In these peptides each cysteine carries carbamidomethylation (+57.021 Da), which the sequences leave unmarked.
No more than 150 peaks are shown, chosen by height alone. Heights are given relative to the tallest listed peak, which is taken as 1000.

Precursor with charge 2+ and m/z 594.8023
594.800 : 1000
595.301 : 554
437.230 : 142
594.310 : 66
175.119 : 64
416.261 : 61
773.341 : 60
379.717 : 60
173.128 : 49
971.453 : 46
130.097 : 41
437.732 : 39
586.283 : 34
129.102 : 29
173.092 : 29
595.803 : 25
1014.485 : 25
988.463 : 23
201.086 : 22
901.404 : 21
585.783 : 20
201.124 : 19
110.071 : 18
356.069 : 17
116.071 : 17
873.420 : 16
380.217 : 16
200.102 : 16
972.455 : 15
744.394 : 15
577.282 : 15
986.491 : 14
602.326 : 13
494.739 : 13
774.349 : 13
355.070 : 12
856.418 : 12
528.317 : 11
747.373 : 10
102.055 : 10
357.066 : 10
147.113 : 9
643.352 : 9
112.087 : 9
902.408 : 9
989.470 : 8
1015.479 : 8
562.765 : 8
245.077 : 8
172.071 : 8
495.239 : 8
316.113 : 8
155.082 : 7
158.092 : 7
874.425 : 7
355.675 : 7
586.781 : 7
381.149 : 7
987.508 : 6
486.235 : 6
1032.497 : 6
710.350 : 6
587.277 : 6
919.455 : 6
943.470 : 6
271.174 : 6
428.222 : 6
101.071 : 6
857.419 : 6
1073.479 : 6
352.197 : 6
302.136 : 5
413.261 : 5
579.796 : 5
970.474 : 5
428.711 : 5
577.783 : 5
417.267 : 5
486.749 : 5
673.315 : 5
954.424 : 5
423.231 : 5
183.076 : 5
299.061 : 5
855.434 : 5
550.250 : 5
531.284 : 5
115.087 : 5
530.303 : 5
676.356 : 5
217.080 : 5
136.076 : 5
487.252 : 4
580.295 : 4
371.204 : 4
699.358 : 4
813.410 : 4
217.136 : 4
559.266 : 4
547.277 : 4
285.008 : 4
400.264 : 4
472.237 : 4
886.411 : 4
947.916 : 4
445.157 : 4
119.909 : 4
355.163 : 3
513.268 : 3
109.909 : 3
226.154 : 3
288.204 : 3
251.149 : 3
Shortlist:
  SLDDRADQIR 0.99
Mods: none
Theoretical neutral mass: 1187.5895 Da
Precursor error: +0.5 ppm
Intensity explained: 77%
Bond coverage: 8 of 9
Observed mass: 1187.590 Da
Order not fixed by the main ion series: S1-L2
Peak annotations:
ion	m/z
precursor²⁺	594.80
precursor²⁺ M+1	595.30
y7²⁺	437.23
y1	175.12
y3	416.26
b7	773.34
y6²⁺	379.72
a2	173.13
y8-NH3	971.45
y7²⁺ M+1	437.73
precursor-NH3²⁺	586.28
precursor²⁺ M+2	595.80
b9	1014.49
b8	901.40
b2	201.12
y6²⁺ M+1	380.22
y8-NH3 M+1	972.46
a9	986.49
y5	602.33
y8²⁺	494.74
b7 M+1	774.35
y7-NH3	856.42
imm R-NH3	112.09
b8 M+1	902.41
y8²⁺ M+1	495.24
y1-NH3	158.09
precursor-NH3²⁺ M+1	586.78
y8-NH3²⁺	486.24
y2-NH3	271.17
y7-H2O²⁺	428.22
imm Q	101.07
y7-NH3 M+1	857.42
y8-H2O	970.47
y3 M+1	417.27
y7-H2O	855.43
y4	531.28
y6-NH3²⁺	371.20
y2	288.20

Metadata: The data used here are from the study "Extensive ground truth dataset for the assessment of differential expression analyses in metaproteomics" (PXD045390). For digestion, trypsin was used. For these measurements the instrument was Orbitrap Exploris 480 and fragmentation was done by HCD.